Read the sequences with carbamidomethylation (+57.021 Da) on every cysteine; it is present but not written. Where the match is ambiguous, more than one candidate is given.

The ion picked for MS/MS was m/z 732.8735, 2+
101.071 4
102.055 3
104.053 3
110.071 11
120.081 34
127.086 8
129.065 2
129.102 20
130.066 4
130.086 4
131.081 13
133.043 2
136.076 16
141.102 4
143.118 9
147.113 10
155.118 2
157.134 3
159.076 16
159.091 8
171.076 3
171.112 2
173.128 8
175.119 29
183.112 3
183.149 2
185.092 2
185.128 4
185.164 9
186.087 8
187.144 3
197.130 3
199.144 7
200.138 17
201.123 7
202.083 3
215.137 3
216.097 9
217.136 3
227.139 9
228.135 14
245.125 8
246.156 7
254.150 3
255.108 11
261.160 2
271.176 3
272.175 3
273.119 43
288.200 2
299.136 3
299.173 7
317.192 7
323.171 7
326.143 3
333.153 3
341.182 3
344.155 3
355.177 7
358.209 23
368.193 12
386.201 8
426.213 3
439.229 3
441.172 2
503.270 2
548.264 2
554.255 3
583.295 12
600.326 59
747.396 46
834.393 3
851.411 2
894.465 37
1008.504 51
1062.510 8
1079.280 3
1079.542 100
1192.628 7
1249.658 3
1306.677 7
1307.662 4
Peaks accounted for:
175.12  y1 +R
246.16  y2 +A
317.19  y3 +A
503.27  y4 +W
600.33  y5 +P
747.40  y6 +F
894.47  y7 +F
1008.50  y8 +N
1079.54  y9 +A
1192.63  y10 +I
1249.66  y11 +G
1306.68  y12 +G
159.08  b2 +SA
216.10  b3 +G
273.12  b4 +G
386.20  b5 +I
583.30  y5-17
1062.51  y9-17
255.11  b4-18
368.19  b5-18
439.23  b6-18
554.26  b7-17
131.08  a2
245.13  a4
358.21  a5
101.07  internal AG-28
129.07  internal AG
143.12  internal GI-28
157.13  internal IA-28
171.11  internal GI
185.13  internal IA
186.09  internal AN
228.14  internal GGI
299.17  internal IAN
333.15  internal ANF
355.18  internal PWA
426.21  internal PWAA
120.08  imm. F
159.09  imm. W
Leading candidate: SAGGIANFFPWAAR
Posterior probability: 0.99
Modified residues: none
Bond coverage: 12 of 13

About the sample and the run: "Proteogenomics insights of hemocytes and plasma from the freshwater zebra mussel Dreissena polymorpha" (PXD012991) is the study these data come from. The sample was sourced from Dreissena polymorpha. Cleaved with trypsin. Instrument = Q Exactive.